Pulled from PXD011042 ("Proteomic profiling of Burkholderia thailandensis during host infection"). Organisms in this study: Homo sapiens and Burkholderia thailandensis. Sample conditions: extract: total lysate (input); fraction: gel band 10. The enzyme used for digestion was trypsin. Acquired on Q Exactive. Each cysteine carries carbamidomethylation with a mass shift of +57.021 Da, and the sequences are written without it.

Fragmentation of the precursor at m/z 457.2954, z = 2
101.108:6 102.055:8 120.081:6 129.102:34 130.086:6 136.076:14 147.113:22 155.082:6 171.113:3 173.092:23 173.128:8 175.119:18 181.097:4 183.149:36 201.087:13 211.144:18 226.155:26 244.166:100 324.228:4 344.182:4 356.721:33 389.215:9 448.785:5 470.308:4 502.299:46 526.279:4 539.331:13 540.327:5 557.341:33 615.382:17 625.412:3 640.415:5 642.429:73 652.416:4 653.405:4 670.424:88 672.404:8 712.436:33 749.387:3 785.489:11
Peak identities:
- y1 +K, 147.113
- y2 +P, 244.166
- b4, 470.308
- b5 +S, 557.341
- b6 +L, 670.424
- y1-H2O, 129.102
- y1-NH3, 130.086
- y2-H2O, 226.155
- b5-H2O, 539.331
- b6-H2O, 652.416
- b6-NH3, 653.405
- a6, 642.429
- p-NH3^2+, 448.785
- imm. K, 101.108
First choice: RVTISLPK 95%
Modifications: none
Precursor mass error: +0.7 ppm
Bond coverage: 4 of 7
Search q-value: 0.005
Protein match: Trigger factor (tig, Q2SWQ8)
Location: 14-21
Observed mass: 912.576 Da